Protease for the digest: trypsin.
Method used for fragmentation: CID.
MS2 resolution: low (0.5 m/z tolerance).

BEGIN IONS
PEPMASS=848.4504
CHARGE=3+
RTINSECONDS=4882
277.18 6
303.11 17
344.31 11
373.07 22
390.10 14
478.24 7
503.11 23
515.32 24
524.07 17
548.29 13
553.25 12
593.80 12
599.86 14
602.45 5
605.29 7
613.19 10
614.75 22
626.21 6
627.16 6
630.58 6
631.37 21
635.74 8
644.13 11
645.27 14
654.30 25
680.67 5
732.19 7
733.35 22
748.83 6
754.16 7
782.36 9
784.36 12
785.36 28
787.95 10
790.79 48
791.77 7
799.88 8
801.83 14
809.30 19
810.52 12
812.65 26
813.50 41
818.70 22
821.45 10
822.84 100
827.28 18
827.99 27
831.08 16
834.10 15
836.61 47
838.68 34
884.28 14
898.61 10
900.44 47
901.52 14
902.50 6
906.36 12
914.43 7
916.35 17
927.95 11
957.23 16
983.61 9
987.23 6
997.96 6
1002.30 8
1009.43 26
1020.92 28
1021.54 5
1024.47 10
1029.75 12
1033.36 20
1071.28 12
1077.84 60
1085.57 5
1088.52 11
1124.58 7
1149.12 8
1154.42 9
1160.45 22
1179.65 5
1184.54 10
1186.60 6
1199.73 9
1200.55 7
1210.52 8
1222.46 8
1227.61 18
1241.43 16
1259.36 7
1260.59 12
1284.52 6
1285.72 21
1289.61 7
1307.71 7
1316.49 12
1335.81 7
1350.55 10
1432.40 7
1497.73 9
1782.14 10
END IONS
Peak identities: b3 = 303.11, y3-NH3 = 373.07, y3 = 390.10, y4 = 503.11, y5-H2O = 613.19, b13^2 = 630.58, y5 = 631.37, y6 = 732.19, b17-H2O^2 = 784.36, b19^2 or a10 = 906.36, b10-H2O = 916.35, y18^2 = 927.95, b20^2 = 957.23, b21^2 = 1020.92, b22^2 = 1077.84, b12 = 1160.45, y11-NH3 = 1210.52, y11 = 1227.61, b13 = 1259.36, y12 = 1284.52, b14 = 1316.49
Ranking:
1. C(cam)AAIADSGTSLLVGPTAIITQINEK 0.99
Matched intensity: 23%
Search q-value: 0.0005
Order not shown by the fragments: C1-A3, I4-S7, G8-L12, P15-I19, N23-K25